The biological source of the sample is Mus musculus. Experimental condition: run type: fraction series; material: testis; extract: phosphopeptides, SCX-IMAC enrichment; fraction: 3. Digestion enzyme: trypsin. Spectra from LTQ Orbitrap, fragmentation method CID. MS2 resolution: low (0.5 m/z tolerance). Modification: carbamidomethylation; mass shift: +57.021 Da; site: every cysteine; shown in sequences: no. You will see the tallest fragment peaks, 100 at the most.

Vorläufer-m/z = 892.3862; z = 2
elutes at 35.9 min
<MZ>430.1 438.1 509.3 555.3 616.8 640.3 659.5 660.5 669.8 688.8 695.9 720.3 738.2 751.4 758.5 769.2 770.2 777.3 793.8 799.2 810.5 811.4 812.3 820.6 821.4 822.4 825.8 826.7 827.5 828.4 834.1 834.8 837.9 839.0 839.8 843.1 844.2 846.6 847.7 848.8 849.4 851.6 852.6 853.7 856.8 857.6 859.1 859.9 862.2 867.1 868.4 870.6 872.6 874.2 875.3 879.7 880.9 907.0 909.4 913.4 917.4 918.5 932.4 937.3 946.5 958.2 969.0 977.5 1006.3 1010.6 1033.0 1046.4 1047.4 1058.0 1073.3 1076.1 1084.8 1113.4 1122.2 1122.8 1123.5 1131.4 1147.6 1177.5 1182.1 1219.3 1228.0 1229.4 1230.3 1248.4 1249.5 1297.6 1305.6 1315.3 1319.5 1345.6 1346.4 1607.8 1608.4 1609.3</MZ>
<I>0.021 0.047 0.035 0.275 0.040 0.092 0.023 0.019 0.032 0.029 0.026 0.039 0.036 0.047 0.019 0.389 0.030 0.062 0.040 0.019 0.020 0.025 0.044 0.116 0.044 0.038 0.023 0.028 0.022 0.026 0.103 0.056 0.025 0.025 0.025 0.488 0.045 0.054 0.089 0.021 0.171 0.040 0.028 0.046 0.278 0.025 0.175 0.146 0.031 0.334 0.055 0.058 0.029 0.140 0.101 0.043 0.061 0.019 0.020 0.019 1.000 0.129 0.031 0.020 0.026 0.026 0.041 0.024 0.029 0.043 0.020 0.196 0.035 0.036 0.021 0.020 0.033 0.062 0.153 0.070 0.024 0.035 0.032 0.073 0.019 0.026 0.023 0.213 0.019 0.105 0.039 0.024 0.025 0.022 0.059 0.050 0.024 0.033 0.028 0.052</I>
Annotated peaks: y5 (555.3), y8 (820.6), y9 (917.4), y10 (1046.4), y11 (1177.5), y12 (1248.4), y13 (1319.5), b7 (738.2), b8 (867.1), b12 (1229.4), b5-H3PO4 (438.1), b6-H3PO4 (509.3), b7-H3PO4 (640.3), b8-H3PO4 (769.2), b12-H3PO4 (1131.4), p-H3PO4++ (843.1), b8-H3PO4 isotope (770.2), y9 isotope (918.5), y10 isotope (1047.4), y12 isotope (1249.5)
Rank 1: S[Phospho]PEAAAMEPPPAPGPER, firm
Modified residues: phosphorylation on S1; Formula: C73H115N20O28PS; Explained intensity: 50%; Taxon: Mus musculus; Neutral mass: 1782.758 Da